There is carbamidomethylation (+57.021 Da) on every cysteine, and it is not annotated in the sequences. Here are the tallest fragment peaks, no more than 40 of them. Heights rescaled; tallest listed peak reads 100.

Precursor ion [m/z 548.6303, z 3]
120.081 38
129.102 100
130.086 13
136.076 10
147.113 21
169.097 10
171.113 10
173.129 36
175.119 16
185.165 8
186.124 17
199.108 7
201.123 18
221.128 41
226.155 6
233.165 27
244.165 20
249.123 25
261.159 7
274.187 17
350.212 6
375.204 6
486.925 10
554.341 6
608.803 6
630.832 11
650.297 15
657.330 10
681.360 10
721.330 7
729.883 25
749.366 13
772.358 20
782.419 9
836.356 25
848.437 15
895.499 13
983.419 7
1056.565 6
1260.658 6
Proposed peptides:
1. GKPTGFLEN[Deamidated]GRELPK (85%)
2. none of these (15%)
Molecular formula: C73H118N20O23
Calculated monoisotopic mass: 1642.8679 Da
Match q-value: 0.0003
Source protein: Glutamate synthase, small subunit (VSAL_I2563, B6EKZ5)
Protein positions: 2-16
Labelled peaks:
ion	m/z
immonium F	120.081
y1-H2O	129.102
y1-NH3	130.086
y1	147.113
b2-NH3	169.097
b2	186.124
b5++	221.128
y2-H2O	226.155
y2	244.165
y6++	350.212
y13+++	486.925
y11++	630.832
y12++	681.360
y13++	729.883
y9	1056.565
y11	1260.658

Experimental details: The specimen is from Aliivibrio salmonicida LFI1238. Experimental condition: strain: LFI1238; medium: minimal medium with 1% beta-chitin as sole carbon source; time: mid-exponential phase. Protease: trypsin. Mass spectrometer Q Exactive, fragmentation HCD.